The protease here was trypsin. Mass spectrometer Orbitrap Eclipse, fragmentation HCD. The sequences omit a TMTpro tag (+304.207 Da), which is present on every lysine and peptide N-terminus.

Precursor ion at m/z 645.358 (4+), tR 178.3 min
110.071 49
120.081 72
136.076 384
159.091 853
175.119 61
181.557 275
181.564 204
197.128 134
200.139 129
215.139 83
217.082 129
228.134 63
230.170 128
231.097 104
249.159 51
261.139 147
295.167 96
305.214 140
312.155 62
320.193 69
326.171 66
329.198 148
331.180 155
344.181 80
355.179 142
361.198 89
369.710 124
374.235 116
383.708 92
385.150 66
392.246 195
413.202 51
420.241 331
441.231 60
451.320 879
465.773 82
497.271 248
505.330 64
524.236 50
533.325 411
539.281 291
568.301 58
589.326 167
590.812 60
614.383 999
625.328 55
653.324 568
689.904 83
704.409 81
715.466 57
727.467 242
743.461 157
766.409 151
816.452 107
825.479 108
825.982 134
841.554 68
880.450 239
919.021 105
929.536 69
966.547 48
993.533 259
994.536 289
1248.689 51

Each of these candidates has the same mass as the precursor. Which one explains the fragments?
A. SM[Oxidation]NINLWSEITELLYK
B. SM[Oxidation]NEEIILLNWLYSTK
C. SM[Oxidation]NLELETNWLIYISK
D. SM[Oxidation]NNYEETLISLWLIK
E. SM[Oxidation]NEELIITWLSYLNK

Candidate A: SM[Oxidation]NINLWSEITELLYK.

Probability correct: 0.99
Fragment annotation: 136.076: immonium Y, 159.091: immonium W, 197.128: internal IT-H2O, 200.139: internal NI-CO, 215.139: internal IT, 217.082: internal SE, 228.134: internal NI, 231.097: internal TE, 305.214: whole tag, 326.171: internal EIT-H2O, 344.181: internal EIT, 392.246: b(1), 451.320: y(1), 539.281: b(2), 589.326: b(3)-CH4SO, 614.383: y(2), 625.328: a(3), 653.324: b(3), 727.467: y(3), 766.409: b(4), 816.452: b(5)-CH4SO, 880.450: b(5), 929.536: b(6)-CH4SO, 993.533: b(6), 994.536: b(6) isotope